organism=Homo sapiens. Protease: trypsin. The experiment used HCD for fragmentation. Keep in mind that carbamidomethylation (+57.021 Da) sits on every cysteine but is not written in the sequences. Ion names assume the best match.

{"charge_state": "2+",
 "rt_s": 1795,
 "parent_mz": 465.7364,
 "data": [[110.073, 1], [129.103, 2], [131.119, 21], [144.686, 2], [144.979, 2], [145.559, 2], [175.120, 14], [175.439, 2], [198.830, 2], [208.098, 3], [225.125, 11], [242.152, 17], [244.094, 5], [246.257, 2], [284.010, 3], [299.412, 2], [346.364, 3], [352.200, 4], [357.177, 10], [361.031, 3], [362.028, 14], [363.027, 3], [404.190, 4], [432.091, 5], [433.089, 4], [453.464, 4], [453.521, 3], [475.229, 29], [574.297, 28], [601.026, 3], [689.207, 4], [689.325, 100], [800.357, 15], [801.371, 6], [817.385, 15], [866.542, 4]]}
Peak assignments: 175.120 -> y1 +R | 404.190 -> y3 +ND | 475.229 -> y4 +A | 574.297 -> y5 +V | 689.325 -> y6 +D | 817.385 -> y7 +Q | 242.152 -> b2 +LQ | 357.177 -> b3 +D | 800.357 -> y7-NH3 | 225.125 -> b2-NH3 | 244.094 -> int QD
Candidates:
* LQDVANDR (prob. 99%)
Mods: none; Elemental formula: C37H63N13O15; Error: +1.7 ppm; Intensity explained: 70%; Bonds covered: 6 of 7; Organism: Homo sapiens; Precursor neutral mass: 929.458 Da